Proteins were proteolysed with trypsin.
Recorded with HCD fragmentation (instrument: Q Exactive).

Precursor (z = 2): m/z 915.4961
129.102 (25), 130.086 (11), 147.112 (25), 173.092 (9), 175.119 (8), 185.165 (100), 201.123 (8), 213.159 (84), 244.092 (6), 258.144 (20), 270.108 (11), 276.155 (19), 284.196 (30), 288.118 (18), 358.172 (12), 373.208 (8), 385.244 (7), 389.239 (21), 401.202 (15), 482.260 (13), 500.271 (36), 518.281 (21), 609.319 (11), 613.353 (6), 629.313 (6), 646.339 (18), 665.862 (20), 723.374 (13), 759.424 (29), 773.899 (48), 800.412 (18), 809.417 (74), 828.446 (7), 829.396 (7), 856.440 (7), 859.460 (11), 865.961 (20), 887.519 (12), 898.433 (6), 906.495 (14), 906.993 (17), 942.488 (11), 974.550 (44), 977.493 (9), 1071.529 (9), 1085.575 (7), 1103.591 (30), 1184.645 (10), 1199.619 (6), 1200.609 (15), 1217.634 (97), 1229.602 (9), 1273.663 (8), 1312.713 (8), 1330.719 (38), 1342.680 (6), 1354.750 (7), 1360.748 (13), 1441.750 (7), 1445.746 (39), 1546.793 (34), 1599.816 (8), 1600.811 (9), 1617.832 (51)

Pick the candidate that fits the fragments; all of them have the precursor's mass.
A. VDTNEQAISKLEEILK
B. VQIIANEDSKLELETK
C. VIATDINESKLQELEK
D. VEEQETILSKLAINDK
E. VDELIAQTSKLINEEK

Choice C, VIATDINESKLQELEK. Matched b and y ions per candidate: 3 for A, 2 for B, 29 for C, 4 for D and 4 for E.

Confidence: 0.99
Peak labels: y(1) +K (147.112), y(2) +E (276.155), y(3) +L (389.239), y(4) +E (518.281), y(5) +Q (646.339), y(6) +L (759.424), y(7) +K (887.519), y(8) +S (974.550), y(9) +E (1103.591), y(10) +N (1217.634), y(10)++ (609.319), y(11) +I (1330.719), y(11)++ (665.862), y(12) +D (1445.746), y(12)++ (723.374), y(13) +T (1546.793), y(13)++ (773.899), y(14) +A (1617.832), y(14)++ (809.417), y(15)++ +I (865.961), b(2) +VI (213.159), b(3) +A (284.196), b(4) +T (385.244), b(5) +D (500.271), b(6) +I (613.353), b(8) +NE (856.440), b(11) +SKL (1184.645), b(12) +Q (1312.713), b(13) +E (1441.750), y(1)-H2O (129.102), y(1)-NH3 (130.086), y(2)-H2O (258.144), y(5)-NH3 (629.313), y(9)-H2O (1085.575), y(10)-H2O (1199.619), y(10)-NH3 (1200.609), y(14)-H2O (1599.816), y(14)-NH3 (1600.811), y(14)-H2O++ (800.412), b(5)-H2O (482.260), a(2) (185.165), a(8) (828.446), precursor-H2O++ (906.495), int AT (173.092), int NE (244.092), int ATD-H2O (270.108), int ATD (288.118), int IATD (401.202), precursor-H2O++ isotope (906.993)